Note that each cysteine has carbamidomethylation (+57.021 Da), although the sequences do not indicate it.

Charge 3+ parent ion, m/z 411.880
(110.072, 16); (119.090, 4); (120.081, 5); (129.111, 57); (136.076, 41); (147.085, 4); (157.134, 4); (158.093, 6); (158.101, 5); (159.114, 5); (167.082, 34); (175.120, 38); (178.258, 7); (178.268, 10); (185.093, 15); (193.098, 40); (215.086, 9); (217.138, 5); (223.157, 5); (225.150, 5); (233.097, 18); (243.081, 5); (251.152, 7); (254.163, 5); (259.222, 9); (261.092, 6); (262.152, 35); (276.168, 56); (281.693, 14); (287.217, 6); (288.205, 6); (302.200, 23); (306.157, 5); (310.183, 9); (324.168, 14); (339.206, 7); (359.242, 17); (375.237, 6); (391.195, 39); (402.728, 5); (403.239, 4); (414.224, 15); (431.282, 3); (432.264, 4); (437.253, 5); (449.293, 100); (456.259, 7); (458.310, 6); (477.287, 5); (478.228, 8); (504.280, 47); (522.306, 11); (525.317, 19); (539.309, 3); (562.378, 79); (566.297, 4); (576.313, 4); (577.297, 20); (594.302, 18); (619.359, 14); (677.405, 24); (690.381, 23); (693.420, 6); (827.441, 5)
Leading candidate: GYSVHLVTDSR
Confidence: near certain
Modifications: none | From protein: UDP-N-acetylglucosamine--N-acetylmuramyl-(pentapeptide) pyrophosphoryl-undecaprenol N-acetylglucosamine transferase (murG, Q2K6C1) | Protein positions: 31-41 | Protein's organism: Rhizobium etli | Precursor neutral mass: 1232.618 Da
Assigned peaks: Imm-H 110.07, Imm-Y 136.08, y1-NH3 158.09, y1 175.12, a2 193.10, y2 262.15, internal SVH-H2O 306.16, internal SVH 324.17, y7^2 414.22, internal SVHL 437.25, y4 478.23, y5 577.30, y6 690.38, y7 827.44

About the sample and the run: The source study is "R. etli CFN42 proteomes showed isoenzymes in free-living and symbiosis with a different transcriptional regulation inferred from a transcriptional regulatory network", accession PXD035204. The sample under study is from Rhizobium etli CFN 42. The sample: strain: CFN42; material: bacteroids from root nodules; setting: symbiosis with Phaseolus vulgaris; time: 18 days post-inoculation. Protein digestion was performed with trypsin. Spectra from LTQ, fragmentation method HCD.